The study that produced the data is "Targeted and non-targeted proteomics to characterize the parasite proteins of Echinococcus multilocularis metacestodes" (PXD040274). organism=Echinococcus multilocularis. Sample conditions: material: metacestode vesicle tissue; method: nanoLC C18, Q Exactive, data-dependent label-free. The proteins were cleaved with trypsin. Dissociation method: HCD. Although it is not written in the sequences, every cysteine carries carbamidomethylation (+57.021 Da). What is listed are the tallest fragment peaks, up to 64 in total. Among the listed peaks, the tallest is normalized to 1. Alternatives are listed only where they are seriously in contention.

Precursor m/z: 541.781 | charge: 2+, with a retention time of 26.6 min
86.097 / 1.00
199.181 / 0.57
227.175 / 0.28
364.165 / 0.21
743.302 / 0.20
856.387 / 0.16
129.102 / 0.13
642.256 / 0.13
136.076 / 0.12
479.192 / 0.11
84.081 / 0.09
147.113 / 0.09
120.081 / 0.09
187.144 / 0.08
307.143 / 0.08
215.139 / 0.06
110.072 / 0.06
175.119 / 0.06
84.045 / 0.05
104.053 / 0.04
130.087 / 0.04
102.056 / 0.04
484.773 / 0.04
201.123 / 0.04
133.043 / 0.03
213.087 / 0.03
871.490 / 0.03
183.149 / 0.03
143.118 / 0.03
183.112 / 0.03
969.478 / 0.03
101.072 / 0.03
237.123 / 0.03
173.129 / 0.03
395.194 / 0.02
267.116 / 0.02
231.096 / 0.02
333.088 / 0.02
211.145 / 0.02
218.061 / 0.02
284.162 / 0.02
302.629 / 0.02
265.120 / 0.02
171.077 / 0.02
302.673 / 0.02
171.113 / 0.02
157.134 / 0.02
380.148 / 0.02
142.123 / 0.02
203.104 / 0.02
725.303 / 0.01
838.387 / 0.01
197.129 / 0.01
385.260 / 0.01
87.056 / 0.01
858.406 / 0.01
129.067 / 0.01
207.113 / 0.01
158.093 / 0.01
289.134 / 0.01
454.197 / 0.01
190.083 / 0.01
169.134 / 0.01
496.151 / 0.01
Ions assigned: 147.113 [y1 +K], 307.143 [y2 +C], 364.165 [y3 +G], 479.192 [y4 +D], 642.256 [y5 +Y], 743.302 [y6 +T], 856.387 [y7 +I], 969.478 [y8 +L], 227.175 [b2 +LL], 129.102 [y1-18], 130.087 [y1-17], 289.134 [y2-18], 231.096 [y4-18^2+], 199.181 [a2], 187.144 [IT-28 internal], 197.129 [IT-18 internal], 215.139 [IT internal], 218.061 [GC internal], 237.123 [TY-28 internal], 265.120 [TY internal], 333.088 [DGC internal], 380.148 [TYD internal], 496.151 [YDGC internal], 84.081 [imm(K-17)], 86.097 [imm(L/I)], 133.043 [imm(C(cam))], 136.076 [imm(Y)]
Proposed peptides: {"LLITYDGCK": "secure, 99%"}
Chemical formula: C48H79N11O15S
Share of listed intensity explained: 79%
Bonds covered: 8 of 8
Protein match: WW domain binding protein 2 (EmuJ_000689500, A0A068YAR9)
Taxon: Echinococcus multilocularis
Neutral mass: 1081.547 Da
Residues the ladder does not order: none